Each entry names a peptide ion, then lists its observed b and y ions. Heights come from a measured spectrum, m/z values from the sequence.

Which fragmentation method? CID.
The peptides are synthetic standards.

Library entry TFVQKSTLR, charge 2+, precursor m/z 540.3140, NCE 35
(175.1190, 6.00) (y1)
(249.1234, 60.99) (b2)
(288.2030, 3.00) (y2)
(302.6925, 5.00) (y5++)
(348.1918, 17.00) (b3)
(366.7218, 5.00) (y6++)
(389.2507, 13.00) (y3)
(416.2560, 100.00) (y7++)
(453.2582, 1.00) (b8++)
(476.2504, 91.02) (b4)
(489.7902, 35.01) (y8++)
(604.3453, 81.98) (b5)
(691.3774, 5.00) (b6)
(732.4363, 89.01) (y6)
(792.4250, 2.00) (b7)
(831.5047, 66.02) (y7)
(905.5091, 5.00) (b8)

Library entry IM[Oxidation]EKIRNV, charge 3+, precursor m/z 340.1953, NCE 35
(251.1608, 3.00) (y4++)
(261.1267, 3.00) (b2)
(315.2083, 2.00) (y5++)
(379.7296, 11.00) (y6++)
(388.2303, 5.00) (y3)
(390.1693, 1.00) (b3)
(451.2498, 5.00) (b7++)
(453.2473, 100.00) (y7++)
(501.3144, 4.00) (y4)
(518.2643, 1.00) (b4)

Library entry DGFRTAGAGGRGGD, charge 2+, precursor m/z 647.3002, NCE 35
(476.2252, 1.00) (b4)
(518.2318, 1.00) (y6)
(523.7599, 4.00) (b11++)
(580.7814, 8.00) (b13++)
(589.7867, 100.00) (y13++)
(717.3275, 2.00) (y9)
(776.3686, 1.00) (b8)
(818.3751, 4.00) (y10)

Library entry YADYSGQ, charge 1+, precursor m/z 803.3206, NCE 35
(235.1077, 4.00) (b2)
(291.1299, 10.00) (y3)
(350.1347, 54.00) (b3)
(454.1932, 26.00) (y4)
(513.1980, 41.99) (b4)
(569.2202, 29.00) (y5)
(600.2300, 93.99) (b5)
(640.2573, 7.00) (y6)
(657.2515, 100.00) (b6)

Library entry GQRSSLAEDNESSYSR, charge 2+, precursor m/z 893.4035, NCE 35
(342.1884, 5.15) (b3)
(425.2143, 1.03) (y3)
(429.2205, 4.12) (b4)
(512.2463, 3.09) (y4)
(516.2525, 3.09) (b5)
(579.2389, 2.06) (y10++)
(594.2680, 4.12) (b11++)
(599.2784, 26.81) (y5)
(629.3365, 5.15) (b6)
(637.7840, 2.06) (b12++)
(679.2969, 2.06) (y12++)
(700.3737, 6.19) (b7)
(722.8130, 5.15) (y13++)
(728.3210, 6.19) (y6)
(762.8317, 3.09) (b14++)
(800.8635, 5.15) (y14++)
(806.3477, 5.15) (b15++)
(829.4163, 64.94) (b8)
(842.3639, 97.95) (y7)
(944.4432, 100.00) (b9)
(957.3908, 17.53) (y8)
(1058.4861, 4.12) (b10)
(1086.4335, 6.19) (y9)
(1157.4706, 17.53) (y10)
(1187.5287, 18.55) (b11)
(1270.5546, 4.12) (y11)
(1274.5608, 3.09) (b12)
(1357.5867, 9.28) (y12)
(1361.5928, 4.12) (b13)
(1444.6187, 12.37) (y13)
(1611.6881, 6.19) (b15)

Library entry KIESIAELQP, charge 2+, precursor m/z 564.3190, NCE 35
(242.1863, 7.00) (b2)
(244.1292, 4.00) (y2)
(357.2133, 3.00) (y3)
(371.2289, 7.00) (b3)
(386.2160, 2.00) (b7++)
(442.7580, 29.00) (b8++)
(458.2609, 1.00) (b4)
(486.2558, 5.00) (y4)
(506.7873, 48.00) (b9++)
(557.2930, 3.00) (y5)
(571.3450, 10.00) (b5)
(642.3821, 12.00) (b6)
(757.4091, 3.00) (y7)
(771.4247, 21.00) (b7)
(884.5088, 20.00) (b8)
(886.4517, 2.00) (y8)
(1012.5673, 100.00) (b9)

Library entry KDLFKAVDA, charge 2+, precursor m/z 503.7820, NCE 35
(205.0819, 18.99) (y2)
(244.1292, 12.00) (b2)
(304.1503, 5.00) (y3)
(352.2105, 2.00) (b6++)
(357.2133, 16.00) (b3)
(375.1874, 7.00) (y4)
(382.2211, 3.00) (y7++)
(401.7447, 21.00) (b7++)
(439.7346, 4.00) (y8++)
(459.2582, 100.00) (b8++)
(632.3766, 20.00) (b5)
(650.3508, 18.99) (y6)
(703.4138, 8.00) (b6)
(763.4349, 32.01) (y7)
(802.4822, 29.00) (b7)
(878.4618, 79.00) (y8)